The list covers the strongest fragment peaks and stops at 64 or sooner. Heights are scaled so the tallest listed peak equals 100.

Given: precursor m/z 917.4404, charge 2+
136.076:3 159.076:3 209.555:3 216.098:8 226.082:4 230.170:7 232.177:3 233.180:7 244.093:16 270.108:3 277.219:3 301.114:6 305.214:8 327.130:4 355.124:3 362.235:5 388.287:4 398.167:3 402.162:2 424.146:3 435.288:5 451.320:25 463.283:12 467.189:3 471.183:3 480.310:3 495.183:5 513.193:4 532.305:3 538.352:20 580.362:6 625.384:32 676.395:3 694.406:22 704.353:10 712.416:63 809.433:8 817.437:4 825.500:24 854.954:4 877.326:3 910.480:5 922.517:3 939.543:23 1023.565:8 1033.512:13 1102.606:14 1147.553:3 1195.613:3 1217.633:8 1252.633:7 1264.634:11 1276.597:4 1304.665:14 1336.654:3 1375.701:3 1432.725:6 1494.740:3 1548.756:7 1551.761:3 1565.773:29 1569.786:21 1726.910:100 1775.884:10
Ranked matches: {"NEGTGASDYNLSSSK(tmtpro)": "99%"}
Modifications: a TMTpro tag on K15
Chemical formula: C69[13C]7H121N19[15N]2O31
Matched intensity: 48%
Bonds covered: 13 of 14
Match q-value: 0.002
Protein: Reticulon (RTN1, A0A9F2WD47)
Position in protein: 404-418
Taxon: Python bivittatus
Residues whose order the peaks leave open: N1-E2
Fragment ions: y4 at 712.416, y3 at 625.384, y1 at 451.320, y5 at 825.500, y6 at 939.543, y4-18 at 694.406, y2 at 538.352, b2 at 244.093, y7 at 1102.606, y9 at 1304.665, cleaved tag at 305.214, a2 at 216.098, y8 at 1217.633, b3 at 301.114, y11 at 1432.725, b2-18 at 226.082, b6-17 at 513.193, y6-17 at 922.517, imm Y at 136.076, internal-GT at 159.076, y10 at 1375.701, b9-18 at 877.326, b4 at 402.162

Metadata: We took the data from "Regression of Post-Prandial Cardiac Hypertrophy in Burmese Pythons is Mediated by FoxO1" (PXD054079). The biological material was derived from Python bivittatus. Recorded for this sample: material: heart ventricle tissue; mixed: pooled feeding timepoints (TMT multiplex). The peptides result from digestion with trypsin. For these measurements the instrument was Q Exactive HF-X. Fragments with a clear isotope pattern were recalculated as singly charged ions.